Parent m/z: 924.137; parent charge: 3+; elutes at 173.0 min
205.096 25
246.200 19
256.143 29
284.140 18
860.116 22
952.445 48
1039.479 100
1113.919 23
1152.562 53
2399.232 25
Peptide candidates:
1) VAVGFVVGLDYTNPWLSPFEEFQR | 60%
2) something unlisted | 40%
Fragment ions: 952.445 y7, 1039.479 y8, 1152.562 y9, 205.096 internal-GF, 256.143 internal-PW-CO, 284.140 internal-PW

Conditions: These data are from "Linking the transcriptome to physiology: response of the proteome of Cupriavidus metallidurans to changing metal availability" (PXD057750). The sample analysed here came from Cupriavidus metallidurans CH34. Sample details: medium: Tris-buffered mineral salt medium with sodium gluconate. Enzyme used for proteolysis: trypsin. Data were collected with HCD fragmentation on Orbitrap Exploris 480.